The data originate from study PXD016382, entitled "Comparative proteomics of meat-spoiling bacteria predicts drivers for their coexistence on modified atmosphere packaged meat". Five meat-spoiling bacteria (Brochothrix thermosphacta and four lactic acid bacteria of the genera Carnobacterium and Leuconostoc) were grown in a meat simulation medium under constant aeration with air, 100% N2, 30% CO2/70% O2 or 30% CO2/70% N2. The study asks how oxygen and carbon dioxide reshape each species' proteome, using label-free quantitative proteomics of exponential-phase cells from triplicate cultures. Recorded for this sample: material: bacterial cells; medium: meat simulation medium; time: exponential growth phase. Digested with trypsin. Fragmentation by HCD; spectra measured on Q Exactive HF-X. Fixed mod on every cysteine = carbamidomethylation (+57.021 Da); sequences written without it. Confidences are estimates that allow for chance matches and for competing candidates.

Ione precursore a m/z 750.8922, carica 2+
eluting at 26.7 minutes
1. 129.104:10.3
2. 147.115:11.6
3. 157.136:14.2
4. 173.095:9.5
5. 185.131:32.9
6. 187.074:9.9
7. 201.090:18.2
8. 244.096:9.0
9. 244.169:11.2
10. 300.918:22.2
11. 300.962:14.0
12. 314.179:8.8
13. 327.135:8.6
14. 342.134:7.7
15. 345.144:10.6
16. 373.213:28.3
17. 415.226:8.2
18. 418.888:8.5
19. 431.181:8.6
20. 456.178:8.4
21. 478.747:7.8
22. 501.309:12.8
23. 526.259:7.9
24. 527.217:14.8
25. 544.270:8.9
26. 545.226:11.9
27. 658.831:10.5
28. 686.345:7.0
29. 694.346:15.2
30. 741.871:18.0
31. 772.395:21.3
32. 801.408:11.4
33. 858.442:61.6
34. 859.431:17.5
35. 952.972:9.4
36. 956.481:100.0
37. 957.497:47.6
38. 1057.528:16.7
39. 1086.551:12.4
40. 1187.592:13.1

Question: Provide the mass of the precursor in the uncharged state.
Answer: 1499.770 Da = 2 × (m/z − 1.00728).

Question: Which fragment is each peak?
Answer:
  147.115 y1
  373.213 y3
  501.309 y4
  801.408 y7
  858.442 y8
  957.497 y9
  1086.551 y10
  1187.592 y11
  658.831 y12++
  694.346 y13++
  185.131 b2
  314.179 b3
  415.226 b4
  544.270 b5
  129.104 y1-H2O
  526.259 b5-H2O
  157.136 a2
  741.871 parent-H2O++
  173.095 int(AE-CO)
  201.090 int(AE)
  431.181 int(AETE)

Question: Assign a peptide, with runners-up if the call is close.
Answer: IAETEVGANDKPEK (0.99)

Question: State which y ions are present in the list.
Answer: y1, y3, y4, y7, y8, y9, y10, y11, y12 and y13.

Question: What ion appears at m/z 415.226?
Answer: The annotation at m/z 415.226 is b4, which stands for the first 4 residues (IAET), charge 1+.